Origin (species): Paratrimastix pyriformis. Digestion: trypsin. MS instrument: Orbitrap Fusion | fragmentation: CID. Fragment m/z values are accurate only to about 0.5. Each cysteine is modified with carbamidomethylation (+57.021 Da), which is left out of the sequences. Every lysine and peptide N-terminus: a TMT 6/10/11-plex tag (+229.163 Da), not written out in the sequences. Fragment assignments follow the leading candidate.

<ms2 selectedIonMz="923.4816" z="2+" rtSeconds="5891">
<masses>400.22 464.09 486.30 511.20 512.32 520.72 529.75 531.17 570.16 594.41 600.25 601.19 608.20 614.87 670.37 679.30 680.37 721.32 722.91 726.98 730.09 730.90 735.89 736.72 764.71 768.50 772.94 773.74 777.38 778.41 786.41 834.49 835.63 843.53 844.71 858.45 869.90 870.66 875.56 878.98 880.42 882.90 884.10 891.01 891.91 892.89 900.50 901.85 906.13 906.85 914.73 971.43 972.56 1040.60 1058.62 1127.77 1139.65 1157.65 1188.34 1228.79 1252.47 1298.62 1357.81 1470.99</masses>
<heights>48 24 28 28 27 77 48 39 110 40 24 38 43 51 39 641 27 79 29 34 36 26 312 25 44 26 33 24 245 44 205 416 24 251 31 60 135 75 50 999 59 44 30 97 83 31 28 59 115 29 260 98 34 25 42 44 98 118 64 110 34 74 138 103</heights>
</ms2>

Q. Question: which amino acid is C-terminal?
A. It is alanine (A).

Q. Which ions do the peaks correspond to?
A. 875.56 y9, 971.43 b6, 1058.62 b7, 1157.65 b8, 1228.79 b9, 1357.81 b10, 679.30 b10++, 1470.99 b11, 735.89 b11++, 786.41 b12++, 843.53 b13++, 878.98 b14++, 1040.60 b7-H2O, 1139.65 b8-H2O, 834.49 b13-H2O++, 914.73 prec-H2O++, 972.56 b6 M+1

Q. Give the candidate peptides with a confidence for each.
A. AYHEQLSVAEITNAA [99%]

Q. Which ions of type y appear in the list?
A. y9.

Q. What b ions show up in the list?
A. b6, b7, b8, b9, b10, b11, b12, b13 and b14.